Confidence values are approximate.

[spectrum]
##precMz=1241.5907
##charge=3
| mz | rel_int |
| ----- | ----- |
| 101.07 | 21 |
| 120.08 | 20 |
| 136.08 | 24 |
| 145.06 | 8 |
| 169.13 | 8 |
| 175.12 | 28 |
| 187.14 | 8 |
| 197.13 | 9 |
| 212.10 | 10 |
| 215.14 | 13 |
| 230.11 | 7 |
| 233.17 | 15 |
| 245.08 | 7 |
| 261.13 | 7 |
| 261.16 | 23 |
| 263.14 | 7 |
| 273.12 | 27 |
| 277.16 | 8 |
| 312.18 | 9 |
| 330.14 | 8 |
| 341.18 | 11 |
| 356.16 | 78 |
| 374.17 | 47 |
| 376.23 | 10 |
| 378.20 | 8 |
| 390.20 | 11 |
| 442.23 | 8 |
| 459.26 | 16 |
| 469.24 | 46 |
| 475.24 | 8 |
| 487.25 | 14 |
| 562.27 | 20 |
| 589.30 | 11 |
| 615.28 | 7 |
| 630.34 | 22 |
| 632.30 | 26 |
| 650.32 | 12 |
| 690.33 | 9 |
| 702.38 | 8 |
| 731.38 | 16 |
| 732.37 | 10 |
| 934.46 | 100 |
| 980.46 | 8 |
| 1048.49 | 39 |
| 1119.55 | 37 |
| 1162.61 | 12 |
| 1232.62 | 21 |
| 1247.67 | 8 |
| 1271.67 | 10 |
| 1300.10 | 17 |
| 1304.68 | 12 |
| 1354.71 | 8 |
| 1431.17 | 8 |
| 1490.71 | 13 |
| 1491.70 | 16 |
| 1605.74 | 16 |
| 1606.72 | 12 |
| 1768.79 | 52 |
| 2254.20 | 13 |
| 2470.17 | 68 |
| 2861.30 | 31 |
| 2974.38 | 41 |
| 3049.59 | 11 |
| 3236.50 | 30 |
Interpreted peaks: 175.12 y1 +R; 312.18 y2 +H; 475.24 y3 +Y; 562.27 y4 +S; 690.33 y5 +Q; 934.46 y7 +PF; 1048.49 y8 +N; 1119.55 y9 +A; 1232.62 y10 +L; 1490.71 y12 +EE; 1605.74 y13 +D; 1768.79 y14 +Y; 2470.17 y20; 1300.10 y21++ +E; 2861.30 y23 +FD; 1431.17 y23++; 2974.38 y24 +L; 3236.50 y26 +YV; 145.06 b2 +SG; 273.12 b3 +Q; 374.17 b4 +T; 487.25 b5 +I; 650.32 b6 +Y; 356.16 b4-H2O; 469.24 b5-H2O; 632.30 b6-H2O; 731.38 b7-H2O; 732.37 b7-NH3; 459.26 a5; 187.14 internal TI-CO; 197.13 internal TI-H2O; 212.10 internal NP; 215.14 internal TI; 230.11 internal QT; 233.17 internal LF-CO; 245.08 internal DE; 261.16 internal LF; 263.14 internal YV; 277.16 internal IY; 376.23 internal IYV; 378.20 internal TIY; 589.30 internal PYSQL; 702.38 internal PYSQLI; 101.07 imm. Q; 120.08 imm. F; 136.08 imm. Y
Best hit: SGQTIYVLFDEPYSQLIYDEELANPFQSYHR 0.99
Modifications: none; Molecular formula: C171H244N40O54; Theoretical neutral mass: 3721.7577 Da; Precursor mass error: -2.0 ppm; Explained intensity: 85%; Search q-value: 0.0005; From protein: Putative aspartate aminotransferase YhdR (yhdR, O07587); Measured neutral mass: 3721.750 Da; Stretches of unproven order: S1-G2, F9-D10, P12-I17, P25-F26

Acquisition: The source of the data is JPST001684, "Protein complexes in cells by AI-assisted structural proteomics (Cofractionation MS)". The sample material stems from Bacillus subtilis subsp. subtilis str. 168. The sample: strain: 168. Digestion enzyme: trypsin. The peptides were measured on Q Exactive.